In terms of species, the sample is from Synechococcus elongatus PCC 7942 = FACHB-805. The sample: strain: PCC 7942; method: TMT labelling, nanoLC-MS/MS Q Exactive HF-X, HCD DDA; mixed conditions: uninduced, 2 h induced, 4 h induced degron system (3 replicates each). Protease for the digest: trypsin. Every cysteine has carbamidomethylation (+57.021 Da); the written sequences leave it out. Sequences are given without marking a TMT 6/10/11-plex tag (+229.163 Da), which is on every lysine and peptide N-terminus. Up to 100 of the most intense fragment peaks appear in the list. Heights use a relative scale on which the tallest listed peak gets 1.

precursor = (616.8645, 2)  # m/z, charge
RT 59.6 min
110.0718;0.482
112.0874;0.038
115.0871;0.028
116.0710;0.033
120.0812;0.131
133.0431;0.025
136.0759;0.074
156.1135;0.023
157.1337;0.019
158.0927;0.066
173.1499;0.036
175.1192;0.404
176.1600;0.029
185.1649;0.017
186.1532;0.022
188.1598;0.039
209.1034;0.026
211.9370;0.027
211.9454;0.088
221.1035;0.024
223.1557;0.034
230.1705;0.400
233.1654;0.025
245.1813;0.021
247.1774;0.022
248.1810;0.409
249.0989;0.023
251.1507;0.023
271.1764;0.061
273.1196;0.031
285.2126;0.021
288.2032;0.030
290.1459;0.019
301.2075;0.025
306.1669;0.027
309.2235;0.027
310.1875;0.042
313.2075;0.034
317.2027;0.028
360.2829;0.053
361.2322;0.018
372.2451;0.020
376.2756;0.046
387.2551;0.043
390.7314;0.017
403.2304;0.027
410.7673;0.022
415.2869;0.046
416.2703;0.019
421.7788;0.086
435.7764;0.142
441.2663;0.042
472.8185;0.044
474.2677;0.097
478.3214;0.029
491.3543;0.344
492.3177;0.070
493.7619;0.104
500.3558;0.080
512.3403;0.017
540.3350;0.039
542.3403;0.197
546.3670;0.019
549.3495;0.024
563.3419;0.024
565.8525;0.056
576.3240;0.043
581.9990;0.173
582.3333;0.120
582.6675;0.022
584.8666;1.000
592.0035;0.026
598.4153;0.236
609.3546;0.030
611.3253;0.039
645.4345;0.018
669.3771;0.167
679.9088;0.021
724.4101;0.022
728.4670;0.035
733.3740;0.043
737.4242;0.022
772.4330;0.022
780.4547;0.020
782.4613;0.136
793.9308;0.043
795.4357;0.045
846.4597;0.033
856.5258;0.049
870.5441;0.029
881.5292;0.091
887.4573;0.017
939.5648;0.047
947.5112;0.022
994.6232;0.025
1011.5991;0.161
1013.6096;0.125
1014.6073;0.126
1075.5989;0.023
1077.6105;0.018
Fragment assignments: 112.0874 imm(R-NH3), 158.0927 y1-NH3, 175.1192 y1, 230.1705 tag ion, 271.1764 y2-NH3, 288.2032 y2, 441.2663 b2-CH4SO, 500.3558 y4, 540.3350 b3-CH4SO, 584.8666 prec-CH4SO++, 669.3771 b4-CH4SO, 728.4670 y6, 733.3740 b4, 782.4613 b5-CH4SO, 846.4597 b5, 856.5258 y7, 881.5292 b6-CH4SO
First choice: M[+15.9949]QVEIVLR
Probability correct: 0.90
Mods: oxidation on M1
Elemental formula: C51[13C]4H98N13[15N]O15S
Precursor mass error: -1.4 ppm
Intensity explained: 35%
Bond coverage: 6 of 7